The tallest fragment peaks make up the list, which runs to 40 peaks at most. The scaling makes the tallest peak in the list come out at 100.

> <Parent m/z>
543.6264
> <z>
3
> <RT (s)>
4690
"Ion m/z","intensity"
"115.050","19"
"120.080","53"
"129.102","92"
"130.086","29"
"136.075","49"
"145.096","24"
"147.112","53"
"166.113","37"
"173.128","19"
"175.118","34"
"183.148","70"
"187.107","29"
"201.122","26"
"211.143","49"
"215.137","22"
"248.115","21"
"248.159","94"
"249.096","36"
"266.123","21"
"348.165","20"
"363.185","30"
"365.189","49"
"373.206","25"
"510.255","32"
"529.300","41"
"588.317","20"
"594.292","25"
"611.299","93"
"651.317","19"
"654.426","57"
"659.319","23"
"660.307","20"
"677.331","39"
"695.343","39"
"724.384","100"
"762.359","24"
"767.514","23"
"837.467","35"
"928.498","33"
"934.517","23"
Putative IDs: {"QHVTAGTPLITFDTK": 0.99}
Elemental formula: C73H117N19O23 | Monoisotopic mass: 1627.8570 Da | Matched intensity: 69% | Backbone bonds with an ion: 11 of 14
Annotation: 120.08 is immonium F, 129.10 is y1-H2O, 130.09 is y1-NH3, 147.11 is y1, 173.13 is VT-CO internal, 183.15 is PL-CO internal, 201.12 is VT internal, 211.14 is PL internal, 215.14 is IT internal, 248.12 is b2-H2O, 248.16 is y2, 249.10 is b2-NH3, 266.12 is b2, 348.17 is b3-NH3, 363.19 is y3, 365.19 is b3, 510.26 is y4, 594.29 is b6, 611.30 is y5, 677.33 is b7-H2O, 695.34 is b7, 724.38 is y6, 837.47 is y7, 934.52 is y8

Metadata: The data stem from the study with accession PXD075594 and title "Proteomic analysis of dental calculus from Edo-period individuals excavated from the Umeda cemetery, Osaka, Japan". Enzyme: trypsin. The mass spectrometer used was Q Exactive Plus, with HCD as the fragmentation method.